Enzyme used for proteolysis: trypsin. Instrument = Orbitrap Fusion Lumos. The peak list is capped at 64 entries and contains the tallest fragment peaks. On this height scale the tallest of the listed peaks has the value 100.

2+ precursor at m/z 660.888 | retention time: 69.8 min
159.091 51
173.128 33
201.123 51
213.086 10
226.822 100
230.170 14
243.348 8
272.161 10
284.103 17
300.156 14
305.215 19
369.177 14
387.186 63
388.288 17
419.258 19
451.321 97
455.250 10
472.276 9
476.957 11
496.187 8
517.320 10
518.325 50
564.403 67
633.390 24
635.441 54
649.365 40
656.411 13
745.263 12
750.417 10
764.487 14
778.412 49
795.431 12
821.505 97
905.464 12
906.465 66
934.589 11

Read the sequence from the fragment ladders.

A neutral mass of 1319.761 Da follows from the precursor at m/z 660.888 with charge 2+.

For the y series, read from the C-terminus and start from water plus a proton (19.018):
y1 451.321: +432.303 = K(+304.21)
y2 564.403: +113.082 = L/I
y3 635.441: +71.038 = A
y4 764.487: +129.046 = E
y5 821.505: +57.018 = G
y6 934.589: +113.084 = L/I
Remaining mass between the last y ion and MH+: 386.18 = residues not identified by this step

From a start of one proton (1.007), the b ions read from the N-terminal end:
b2 201.123: +200.116 = tentatively L/I + S, or T + V, order unknown
b3 272.161: +71.038 = A
b4 387.186: +115.025 = D

These steps get as far as {200.116}ADLGEALK(+304.21), leaving the gaps open. Any L could be I.

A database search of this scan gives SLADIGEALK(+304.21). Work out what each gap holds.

200.116: SL, 200.116 by calculation
The peptide's calculated mass is 1319.762 Da.

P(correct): 99%
Peak annotations: 821.505 is y(5), 451.321 is y(1), 564.403 is y(2), 387.186 is b(4), 635.441 is y(3), 201.123 is b(2), 173.128 is a(2), 305.215 is intact tag, 300.156 is LAD internal, 369.177 is b(4)-H2O, 764.487 is y(4), 934.589 is y(6), 272.161 is b(3)